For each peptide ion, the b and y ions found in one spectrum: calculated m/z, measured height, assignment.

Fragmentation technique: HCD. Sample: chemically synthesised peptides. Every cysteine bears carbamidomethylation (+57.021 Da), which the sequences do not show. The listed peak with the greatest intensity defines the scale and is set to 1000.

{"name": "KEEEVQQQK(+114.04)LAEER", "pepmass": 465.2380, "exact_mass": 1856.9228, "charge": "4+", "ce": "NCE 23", "msms": {"175.12": [60, "y(1)"], "252.62": [80, "y(4)^2"], "304.16": [150, "y(2)"], "308.15": [30, "b(5)^2"], "309.17": [50, "y(5)^2"], "372.18": [110, "b(6)^2"], "372.53": [20, "y(8)^3"], "387.19": [50, "b(3)"], "414.54": [160, "b(9)^3"], "430.24": [170, "y(6)^2"], "433.20": [500, "y(3)"], "436.21": [100, "b(7)^2"], "452.24": [20, "b(10)^3"], "494.26": [140, "y(7)^2"], "500.24": [80, "b(8)^2"], "504.24": [1000, "y(4)"], "516.23": [590, "b(4)"], "558.29": [270, "y(8)^2"], "615.30": [510, "b(5)"], "617.33": [380, "y(5)"], "621.31": [450, "b(9)^2"], "622.32": [180, "y(9)^2"], "677.85": [90, "b(10)^2"], "743.36": [180, "b(6)"], "859.46": [30, "y(6)"], "871.42": [50, "b(7)"], "999.47": [60, "b(8)"]}}

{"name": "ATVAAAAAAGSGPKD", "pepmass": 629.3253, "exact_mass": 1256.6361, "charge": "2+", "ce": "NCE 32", "msms": {"134.04": [40, "y(1)"], "173.09": [230, "b(2)"], "272.16": [300, "b(3)"], "343.20": [310, "b(4)"], "359.19": [320, "y(3)"], "414.23": [130, "b(5)"], "416.21": [170, "y(4)"], "485.27": [100, "b(6)"], "503.25": [160, "y(5)"], "556.31": [70, "b(7)"], "560.27": [390, "y(6)"], "631.30": [380, "y(7)"], "702.34": [550, "y(8)"], "773.38": [760, "y(9)"], "844.42": [880, "y(10)"], "915.45": [1000, "y(11)"], "986.49": [730, "y(12)"], "1085.56": [130, "y(13)"]}}

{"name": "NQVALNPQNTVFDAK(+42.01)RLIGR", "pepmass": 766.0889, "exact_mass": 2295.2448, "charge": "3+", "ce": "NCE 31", "msms": {"175.12": [40, "y(1)"], "232.14": [20, "y(2)"], "243.11": [640, "b(2)"], "342.18": [310, "b(3)"], "345.22": [10, "y(3)"], "413.21": [130, "b(4)"], "428.28": [60, "y(7)^2"], "458.31": [20, "y(4)"], "526.30": [20, "b(5)"], "559.33": [20, "y(9)^2"], "608.86": [10, "y(10)^2"], "640.34": [10, "b(6)"], "659.39": [30, "y(11)^2"], "716.41": [50, "y(12)^2"], "780.44": [40, "y(13)^2"], "828.96": [1000, "y(14)^2"], "855.55": [160, "y(7)"], "885.98": [540, "y(15)^2"], "942.53": [460, "y(16)^2"], "978.04": [930, "y(17)^2"], "1027.58": [610, "y(18)^2"], "1033.06": [30, "b(18)^2"]}}

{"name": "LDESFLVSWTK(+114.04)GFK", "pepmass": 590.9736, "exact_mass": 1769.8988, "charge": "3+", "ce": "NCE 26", "msms": {"147.11": [100, "y(1)"], "229.12": [370, "b(2)"], "294.18": [40, "y(2)"], "347.70": [50, "y(5)^2"], "351.20": [160, "y(3)"], "358.16": [60, "b(3)"], "440.74": [130, "y(6)^2"], "445.19": [40, "b(4)"], "484.25": [260, "y(7)^2"], "533.79": [310, "y(8)^2"], "590.33": [730, "y(9)^2"], "592.26": [220, "b(5)"], "593.34": [170, "y(4)"], "663.86": [70, "y(10)^2"], "694.39": [400, "y(5)"], "705.35": [270, "b(6)"], "707.38": [200, "y(11)^2"], "771.90": [480, "y(12)^2"], "804.41": [70, "b(7)"], "829.41": [540, "y(13)^2"], "880.47": [340, "y(6)"], "967.50": [1000, "y(7)"], "1066.57": [310, "y(8)"], "1179.65": [100, "y(9)"]}}

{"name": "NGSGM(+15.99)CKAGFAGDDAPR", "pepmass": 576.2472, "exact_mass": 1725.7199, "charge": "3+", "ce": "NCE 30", "msms": {"172.07": [290, "b(2)"], "175.12": [70, "y(1)"], "259.10": [90, "b(3)"], "272.17": [160, "y(2)"], "287.14": [20, "y(5)^2"], "315.65": [30, "y(6)^2"], "343.21": [540, "y(3)"], "351.16": [80, "y(7)^2"], "424.70": [40, "y(8)^2"], "440.18": [10, "b(9)^2"], "458.24": [440, "y(4)"], "463.16": [20, "b(5)"], "513.71": [20, "b(10)^2"], "552.78": [80, "y(11)^2"], "573.26": [210, "y(5)"], "630.28": [1000, "y(6)"], "632.79": [170, "y(12)^2"], "701.32": [580, "y(7)"], "706.31": [60, "y(13)^2"], "734.82": [260, "y(14)^2"], "778.34": [180, "y(15)^2"], "806.85": [110, "y(16)^2"], "822.32": [20, "b(8)"], "848.39": [90, "y(8)"], "879.34": [40, "b(9)"], "905.41": [260, "y(9)"], "976.45": [190, "y(10)"], "1026.41": [20, "b(10)"], "1104.54": [20, "y(11)"]}}

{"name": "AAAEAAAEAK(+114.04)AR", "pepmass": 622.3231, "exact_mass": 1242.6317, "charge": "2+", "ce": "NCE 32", "msms": {"143.08": [260, "b(2)"], "175.12": [60, "y(1)"], "214.12": [290, "b(3)"], "246.16": [80, "y(2)"], "343.16": [320, "b(4)"], "380.21": [20, "y(6)^2"], "414.20": [210, "b(5)"], "415.73": [20, "y(7)^2"], "451.25": [30, "y(8)^2"], "485.24": [130, "b(6)"], "488.29": [130, "y(3)"], "515.77": [10, "y(9)^2"], "551.29": [30, "y(10)^2"], "556.27": [40, "b(7)"], "559.33": [380, "y(4)"], "685.32": [30, "b(8)"], "688.37": [510, "y(5)"], "759.41": [910, "y(6)"], "830.45": [1000, "y(7)"], "901.48": [800, "y(8)"], "1030.53": [230, "y(9)"], "1101.56": [110, "y(10)"]}}